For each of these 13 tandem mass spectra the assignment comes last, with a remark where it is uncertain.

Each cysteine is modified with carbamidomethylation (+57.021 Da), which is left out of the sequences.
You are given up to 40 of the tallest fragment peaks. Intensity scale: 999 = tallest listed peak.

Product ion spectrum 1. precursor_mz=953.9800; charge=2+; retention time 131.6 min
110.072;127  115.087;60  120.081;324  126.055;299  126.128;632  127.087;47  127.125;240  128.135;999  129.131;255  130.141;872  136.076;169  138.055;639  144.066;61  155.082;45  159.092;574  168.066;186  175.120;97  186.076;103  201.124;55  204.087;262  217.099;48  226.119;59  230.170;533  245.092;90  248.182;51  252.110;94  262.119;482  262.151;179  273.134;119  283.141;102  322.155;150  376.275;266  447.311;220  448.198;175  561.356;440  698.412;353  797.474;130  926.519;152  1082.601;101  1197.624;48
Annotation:
110.072 imm H
120.081 imm F
136.076 imm Y
159.092 imm W
245.092 b2-NH3
262.119 b2
448.198 b3
797.474 y7
926.519 y8
1082.601 y10
1197.624 y11
Leading candidate: FNWYVDGVEVHNAKTK (0.90)
Elemental formula: C88H127N23O25
Matched intensity: 24%
Observed mass: 1905.945 Da

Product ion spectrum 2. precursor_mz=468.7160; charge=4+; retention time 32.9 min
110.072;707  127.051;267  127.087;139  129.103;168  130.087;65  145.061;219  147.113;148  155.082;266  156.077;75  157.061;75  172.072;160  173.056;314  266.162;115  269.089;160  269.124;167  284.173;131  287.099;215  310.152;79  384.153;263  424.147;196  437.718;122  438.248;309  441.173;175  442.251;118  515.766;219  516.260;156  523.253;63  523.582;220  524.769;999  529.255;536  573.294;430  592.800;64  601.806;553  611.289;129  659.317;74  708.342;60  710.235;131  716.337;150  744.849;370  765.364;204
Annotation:
110.072 imm H
127.087 internal-PG-CO
129.103 y1-H2O
130.087 y1-NH3
145.061 a2
147.113 y1
155.082 internal-PG
172.072 internal-GN
173.056 b2
266.162 y2-H2O
269.089 b3-H2O
269.124 internal-GNP
284.173 y2
287.099 b3
384.153 b4
424.147 b5-NH3
438.248 y4
441.173 b5
515.766 y10-H2O++
516.260 y10-NH3++
524.769 y10++
529.255 y16+++
573.294 y11++
592.800 y12-H2O++
601.806 y12++
611.289 internal-PGRDGQ
659.317 y13++
710.235 b8-NH3
716.337 y14++
744.849 y15++
Leading candidate: DGNPGNDGPPGRDGQPGHK (0.99)
Elemental formula: C75H114N28O29
Matched intensity: 86%
Source protein: Collagen alpha-2(I) chain (COL1A2, P08123)
Position in protein: 927-945
Observed mass: 1870.835 Da

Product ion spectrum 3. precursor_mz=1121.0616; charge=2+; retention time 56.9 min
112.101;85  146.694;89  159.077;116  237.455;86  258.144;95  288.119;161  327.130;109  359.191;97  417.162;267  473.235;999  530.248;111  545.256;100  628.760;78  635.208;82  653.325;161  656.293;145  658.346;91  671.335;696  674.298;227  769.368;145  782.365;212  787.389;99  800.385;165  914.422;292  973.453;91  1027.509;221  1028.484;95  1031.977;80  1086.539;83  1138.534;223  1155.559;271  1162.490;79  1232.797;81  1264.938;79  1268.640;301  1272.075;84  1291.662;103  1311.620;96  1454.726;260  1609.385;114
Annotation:
159.077 b2
258.144 b3
288.119 internal-TGE
327.130 internal-PND
359.191 b4
417.162 internal-TGEQ(deam)
473.235 y4
545.256 b6
653.325 y6-H2O
656.293 b7-H2O
671.335 y6
674.298 b7
769.368 b8-H2O
782.365 y7-H2O
787.389 b8
800.385 y7
914.422 y8
973.453 b9
1027.509 y9
1086.539 b10
1138.534 y10-NH3
1155.559 y10
1268.640 y11
1454.726 y12
Leading candidate: TGVTGEQ(deam)IWLQINEPTPNDK (0.99)
Elemental formula: C98H153N25O35
Matched intensity: 79%
Source protein: Myomesin-1 (MYOM1, P52179)
Position in protein: 1507-1526
Observed mass: 2240.109 Da

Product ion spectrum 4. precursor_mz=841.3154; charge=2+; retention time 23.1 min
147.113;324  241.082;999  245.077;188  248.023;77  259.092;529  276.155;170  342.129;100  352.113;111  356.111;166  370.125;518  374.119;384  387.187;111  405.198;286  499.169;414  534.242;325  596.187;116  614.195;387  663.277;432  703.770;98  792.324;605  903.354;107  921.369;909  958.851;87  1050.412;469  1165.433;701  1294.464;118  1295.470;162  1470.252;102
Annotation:
147.113 y1
241.082 b2-H2O
245.077 internal-ED
259.092 b2
276.155 y2
356.111 internal-EED-H2O
370.125 b3-H2O
374.119 internal-EED
387.187 y3-H2O
405.198 y3
499.169 b4-H2O
534.242 y4
614.195 b5-H2O
663.277 y5
792.324 y6
903.354 y7-H2O
921.369 y7
1050.412 y8
1165.433 y9
1294.464 y10
1295.470 y10 isotope
Leading candidate: Q(deam)EEEDEEEEEEEK (0.65) / QEEEDEEEEEEEK as its M+1 isotope (0.20)
Source protein: Transcription cofactor vestigial-like protein 3 (VGLL3, A8MV65)
Position in protein: 63-75
Observed mass: 1680.616 Da

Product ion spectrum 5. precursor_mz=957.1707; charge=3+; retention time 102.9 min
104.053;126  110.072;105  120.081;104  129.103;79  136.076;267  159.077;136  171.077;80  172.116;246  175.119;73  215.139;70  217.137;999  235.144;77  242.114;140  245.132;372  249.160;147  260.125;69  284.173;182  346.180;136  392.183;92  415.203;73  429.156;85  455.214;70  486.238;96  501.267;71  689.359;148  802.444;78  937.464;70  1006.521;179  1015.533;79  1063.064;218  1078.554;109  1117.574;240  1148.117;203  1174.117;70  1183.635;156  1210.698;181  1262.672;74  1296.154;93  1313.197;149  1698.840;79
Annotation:
104.053 imm M
110.072 imm H
120.081 imm F
129.103 y1-H2O
159.077 internal-SA
215.139 internal-IT
217.137 a2
242.114 internal-TSA-H2O
245.132 b2
260.125 internal-TSA
284.173 y2
346.180 b3
415.203 b4-H2O
486.238 b5-H2O
1006.521 y17++
1063.064 y18++
1148.117 y20++
1183.635 y21++
1210.698 y10
1262.672 y23++
1313.197 y24++
1698.840 y14
Leading candidate: MITSAAGIISLLDEDEPQLKEFALHK (0.90)
Elemental formula: C128H209N31O41S
Matched intensity: 65%
Source protein: 26S proteasome non-ATPase regulatory subunit 1 (PSMD1, Q99460)
Position in protein: 1-26
Observed mass: 2868.490 Da

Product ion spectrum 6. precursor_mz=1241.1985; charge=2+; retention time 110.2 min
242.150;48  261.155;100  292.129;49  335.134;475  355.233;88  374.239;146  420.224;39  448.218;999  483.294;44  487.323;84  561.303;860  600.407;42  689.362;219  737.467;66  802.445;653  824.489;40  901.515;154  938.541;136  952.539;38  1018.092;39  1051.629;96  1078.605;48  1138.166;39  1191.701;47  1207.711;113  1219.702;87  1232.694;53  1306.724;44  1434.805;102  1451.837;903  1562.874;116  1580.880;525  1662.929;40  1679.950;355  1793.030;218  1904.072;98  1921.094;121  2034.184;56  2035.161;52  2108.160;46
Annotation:
242.150 internal-QL
261.155 y2
335.134 b2
355.233 internal-QLL
374.239 y3
420.224 a3
448.218 b3
483.294 internal-QLLQ
487.323 y4
561.303 b4
600.407 y5
689.362 b5
737.467 y6
802.445 b6
901.515 b7
938.541 y8
952.539 y17-NH3++
1051.629 y9
1138.166 y20++
1207.711 y11
1232.694 p-NH3++
1434.805 y13-NH3
1451.837 y13
1562.874 y14-H2O
1580.880 y14
1662.929 y15-NH3
1679.950 y15
1793.030 y16
1904.072 y17-NH3
1921.094 y17
2034.184 y18
2108.160 b18
Leading candidate: (carb)-YQLLQLVEPFGVISNHLILNK (0.99)
Elemental formula: C116H185N29O31
Matched intensity: 95%
Source protein: Matrin-3 (MATR3, P43243)
Position in protein: 413-433
Observed mass: 2480.382 Da

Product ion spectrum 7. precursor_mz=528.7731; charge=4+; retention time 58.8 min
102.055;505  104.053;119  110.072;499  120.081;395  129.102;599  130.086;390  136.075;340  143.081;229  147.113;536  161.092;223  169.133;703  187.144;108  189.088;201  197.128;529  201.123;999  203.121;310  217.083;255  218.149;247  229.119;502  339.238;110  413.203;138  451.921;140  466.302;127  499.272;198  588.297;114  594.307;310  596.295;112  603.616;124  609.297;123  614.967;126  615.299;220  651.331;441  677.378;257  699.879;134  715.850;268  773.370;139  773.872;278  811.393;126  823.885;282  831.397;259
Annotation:
102.055 imm E
129.102 a2
130.086 y1-NH3
147.113 y1
201.123 y2-NH3
218.149 y2
413.203 internal-PVTD
466.302 b5
594.307 y12++
614.967 y18+++
615.299 y18+++ isotope
651.331 y13++
715.850 y14++
773.370 y15++
811.393 b16-NH3++
823.885 y16++
Leading candidate: VGIPVTDENGNRLGESANAAK (0.90)
Elemental formula: C87H146N28O33
Matched intensity: 47%
Source protein: Sideroflexin-1 (SFXN1, Q9H9B4)
Position in protein: 203-223
Observed mass: 2111.063 Da

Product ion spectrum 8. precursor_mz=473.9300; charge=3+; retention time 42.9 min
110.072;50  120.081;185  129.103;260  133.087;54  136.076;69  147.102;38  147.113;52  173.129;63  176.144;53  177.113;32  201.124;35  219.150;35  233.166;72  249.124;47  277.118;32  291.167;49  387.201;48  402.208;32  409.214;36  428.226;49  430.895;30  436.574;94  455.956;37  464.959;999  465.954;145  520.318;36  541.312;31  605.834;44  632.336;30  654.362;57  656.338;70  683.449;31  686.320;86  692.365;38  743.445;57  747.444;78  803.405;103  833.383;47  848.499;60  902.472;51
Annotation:
110.072 imm H
120.081 imm F
129.103 y1-H2O
147.113 y1
177.113 b3-H2O++
291.167 y3
402.208 y7++
428.226 y4
541.312 y5
656.338 y6
803.405 y7
902.472 y8
Leading candidate: LKQ(deam)FVFDLHSGK (0.65) / LKQFVFDLHSGK as its M+1 isotope (0.30)
Source protein: Endoplasmic reticulum resident protein 44 (ERP44, Q9BS26)
Position in protein: 344-355
Observed mass: 1418.768 Da

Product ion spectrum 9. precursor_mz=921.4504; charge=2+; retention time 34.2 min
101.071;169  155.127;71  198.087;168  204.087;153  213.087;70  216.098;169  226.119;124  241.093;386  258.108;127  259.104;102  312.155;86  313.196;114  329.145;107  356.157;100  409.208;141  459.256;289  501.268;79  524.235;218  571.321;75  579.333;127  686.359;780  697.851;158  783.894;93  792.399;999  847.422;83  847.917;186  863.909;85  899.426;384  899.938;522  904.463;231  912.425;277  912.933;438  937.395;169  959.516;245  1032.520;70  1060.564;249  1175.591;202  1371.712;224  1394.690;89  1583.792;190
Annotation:
101.071 imm Q
198.087 internal-QS-H2O
213.087 internal-PD
216.098 internal-QS
226.119 internal-QP
241.093 b2-H2O
259.104 b2
312.155 internal-DPV
356.157 b3
409.208 internal-PDPV
459.256 y4
501.268 internal-PTSSK
524.235 internal-PDPVD
686.359 y13++
792.399 y15++
847.422 y16-H2O++
847.917 y16-NH3++
912.933 p-NH3++
959.516 y9
1060.564 y10
1175.591 y11
1371.712 y13
1583.792 y15
Leading candidate: (carb)-SQPDPVDTPTSSKPQSK (0.90)
Elemental formula: C76H124N22O31
Matched intensity: 67%
Source protein: Proliferation marker protein Ki-67 (MKI67, P46013)
Position in protein: 1496-1512
Observed mass: 1840.886 Da

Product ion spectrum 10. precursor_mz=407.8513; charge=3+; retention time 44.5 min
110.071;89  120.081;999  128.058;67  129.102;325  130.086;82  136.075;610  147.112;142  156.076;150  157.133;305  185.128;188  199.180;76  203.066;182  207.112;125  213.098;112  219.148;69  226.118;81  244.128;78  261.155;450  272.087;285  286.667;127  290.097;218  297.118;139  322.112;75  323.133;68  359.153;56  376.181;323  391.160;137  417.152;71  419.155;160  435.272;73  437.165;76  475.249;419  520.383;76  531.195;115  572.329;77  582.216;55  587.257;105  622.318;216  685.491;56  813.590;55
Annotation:
120.081 imm F
129.102 y1-H2O
130.086 y1-NH3
136.075 imm Y
147.112 y1
203.066 b2
244.128 y2-NH3
261.155 y2
272.087 b3-H2O
290.097 b3
359.153 y3-NH3
376.181 y3
419.155 b4-H2O
437.165 b4
475.249 y4
582.216 b5-H2O
622.318 y5
Leading candidate: SDSFYFVDNK (0.99)
Elemental formula: C56H76N12O19
Matched intensity: 66%
Source protein: Protein unc-119 homolog B (UNC119B, A6NIH7)
Position in protein: 227-236
Observed mass: 1220.532 Da

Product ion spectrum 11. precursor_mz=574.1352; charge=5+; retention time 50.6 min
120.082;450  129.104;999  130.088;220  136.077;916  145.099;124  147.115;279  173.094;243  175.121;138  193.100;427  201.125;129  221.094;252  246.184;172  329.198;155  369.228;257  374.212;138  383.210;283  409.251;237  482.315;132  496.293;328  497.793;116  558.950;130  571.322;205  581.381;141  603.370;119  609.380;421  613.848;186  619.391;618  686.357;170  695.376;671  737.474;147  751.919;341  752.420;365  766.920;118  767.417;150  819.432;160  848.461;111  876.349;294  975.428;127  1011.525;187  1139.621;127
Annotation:
120.082 imm F
129.104 y1-H2O
130.088 y1-NH3
136.077 imm Y
147.115 y1
246.184 y2
374.212 internal-PIY
383.210 b3
409.251 y3
496.293 b4
497.793 b8++
581.381 a5
609.380 b5
619.391 y5
737.474 b6
766.920 y12++
767.417 y12++ isotope
848.461 y7
1011.525 y8
1139.621 y9
Leading candidate: RPEILKQEIKVFFVKYNDPIYVK (0.99)
Elemental formula: C138H216N32O34
Matched intensity: 57%
Source protein: AP-2 complex subunit beta (AP2B1, P63010)
Position in protein: 313-335
Observed mass: 2865.640 Da

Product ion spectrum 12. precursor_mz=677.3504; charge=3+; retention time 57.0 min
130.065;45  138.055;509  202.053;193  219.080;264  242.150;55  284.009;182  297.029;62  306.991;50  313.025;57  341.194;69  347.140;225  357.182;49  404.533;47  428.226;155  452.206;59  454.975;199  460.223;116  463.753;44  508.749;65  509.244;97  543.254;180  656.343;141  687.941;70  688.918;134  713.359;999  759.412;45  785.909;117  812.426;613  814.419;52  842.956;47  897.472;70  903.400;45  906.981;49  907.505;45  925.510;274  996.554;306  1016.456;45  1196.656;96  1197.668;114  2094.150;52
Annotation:
219.080 b2
242.150 internal-QL
341.194 y3
347.140 b3
357.182 y7++
428.226 y4
460.223 b4
543.254 y5
656.343 y6
713.359 y7
785.909 y15++
812.426 y8
903.400 b8-H2O
907.505 y9-H2O
925.510 y9
996.554 y10
1196.656 y12
1197.668 y12 isotope
Leading candidate: AM(ox)QLSWTSLALVGIDSHGK (0.99)
Elemental formula: C89H144N24O28S
Matched intensity: 64%
Source protein: Mediator of RNA polymerase II transcription subunit 16 (MED16, Q9Y2X0)
Position in protein: 433-451
Observed mass: 2029.029 Da

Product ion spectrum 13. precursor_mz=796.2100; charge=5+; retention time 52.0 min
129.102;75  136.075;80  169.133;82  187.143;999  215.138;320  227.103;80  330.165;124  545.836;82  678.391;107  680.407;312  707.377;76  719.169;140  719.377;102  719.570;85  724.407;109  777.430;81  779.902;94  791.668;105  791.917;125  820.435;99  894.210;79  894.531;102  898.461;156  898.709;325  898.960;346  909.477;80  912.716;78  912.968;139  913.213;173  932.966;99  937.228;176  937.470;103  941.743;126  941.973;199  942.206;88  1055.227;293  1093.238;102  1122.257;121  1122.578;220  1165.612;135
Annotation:
129.102 y1-H2O
187.143 a2
215.138 b2
330.165 b3
707.377 y18+++
724.407 y6
777.430 y20+++
820.435 y21+++
1055.227 y27+++
1093.238 y28+++
1122.257 y29+++
Leading candidate: TLDGPESNPLEVHEEPLSGKMEIFTLFNKPKSHQK (0.90)
Elemental formula: C177H278N46O56S
Matched intensity: 37%
Source protein: Raftlin (RFTN1, Q14699)
Position in protein: 257-291
Observed mass: 3976.014 Da

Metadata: Sampled organism(s): Homo sapiens. Proteolysis was carried out with trypsin. Dissociation method: HCD.